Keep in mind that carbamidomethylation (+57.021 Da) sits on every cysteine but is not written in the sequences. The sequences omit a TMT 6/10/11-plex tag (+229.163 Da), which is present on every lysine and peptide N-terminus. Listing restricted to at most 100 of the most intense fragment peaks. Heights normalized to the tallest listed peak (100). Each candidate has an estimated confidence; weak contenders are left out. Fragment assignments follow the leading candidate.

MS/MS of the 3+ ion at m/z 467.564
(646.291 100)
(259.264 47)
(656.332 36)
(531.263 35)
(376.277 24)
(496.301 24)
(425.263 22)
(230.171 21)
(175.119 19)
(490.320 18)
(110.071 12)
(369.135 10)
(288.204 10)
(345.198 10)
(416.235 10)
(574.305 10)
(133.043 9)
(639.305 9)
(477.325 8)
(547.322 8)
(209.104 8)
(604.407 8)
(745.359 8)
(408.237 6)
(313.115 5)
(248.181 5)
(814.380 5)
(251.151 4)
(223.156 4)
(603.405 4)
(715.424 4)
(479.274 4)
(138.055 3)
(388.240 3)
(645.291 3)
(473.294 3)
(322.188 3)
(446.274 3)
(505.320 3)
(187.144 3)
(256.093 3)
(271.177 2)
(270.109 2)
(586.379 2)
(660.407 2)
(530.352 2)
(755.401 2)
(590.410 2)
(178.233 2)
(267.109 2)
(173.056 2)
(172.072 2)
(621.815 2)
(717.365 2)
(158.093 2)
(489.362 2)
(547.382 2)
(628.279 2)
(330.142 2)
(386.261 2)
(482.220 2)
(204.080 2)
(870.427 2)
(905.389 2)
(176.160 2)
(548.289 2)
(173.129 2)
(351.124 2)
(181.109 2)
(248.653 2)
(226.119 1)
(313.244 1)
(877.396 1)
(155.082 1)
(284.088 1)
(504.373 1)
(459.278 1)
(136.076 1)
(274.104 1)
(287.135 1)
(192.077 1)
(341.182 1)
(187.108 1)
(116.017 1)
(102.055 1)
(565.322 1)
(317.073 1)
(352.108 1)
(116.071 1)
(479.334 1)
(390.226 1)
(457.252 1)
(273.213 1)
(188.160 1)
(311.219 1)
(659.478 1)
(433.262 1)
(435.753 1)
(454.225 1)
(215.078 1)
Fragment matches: 175.119 -> y1 | 288.204 -> y2 | 425.263 -> y3 | 496.301 -> y4 | 248.653 -> y4++ | 656.332 -> y5 | 755.401 -> y6 | 870.427 -> y7 | 345.198 -> b1 | 416.235 -> b2 | 531.263 -> b3 | 646.291 -> b4 | 745.359 -> b5 | 905.389 -> b6 | 158.093 -> y1-NH3 | 271.177 -> y2-NH3 | 408.237 -> y3-NH3 | 479.274 -> y4-NH3 | 639.305 -> y5-NH3 | 628.279 -> b4-H2O | 388.240 -> a2 | 717.365 -> a5 | 877.396 -> a6 | 181.109 -> internal-AH-CO | 209.104 -> internal-AH | 223.156 -> internal-HI-CO | 251.151 -> internal-HI | 322.188 -> internal-AHI | 369.135 -> internal-CAH | 482.220 -> internal-CAHI | 110.071 -> immonium H | 133.043 -> immonium C(cam) | 230.171 -> whole tag
Likeliest peptide: DAN(deam)DVCAHIR
Probability: 99%
Runners-up: none found
Modified residues: deamidation on N3; Calculated monoisotopic mass: 1399.6717 Da; Explained intensity: 62%; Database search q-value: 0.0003; Source protein: Triosephosphate isomerase (tpiA, P27876)

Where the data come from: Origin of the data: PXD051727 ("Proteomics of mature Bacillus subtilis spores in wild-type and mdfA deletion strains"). The biological material was derived from Bacillus subtilis PY79. Sample conditions: strain: PY79; material: mature spores; extract: high pH reversed-phase peptide fraction; fraction: 1. Proteolytic enzyme: trypsin. Instrument for these spectra: Orbitrap Fusion.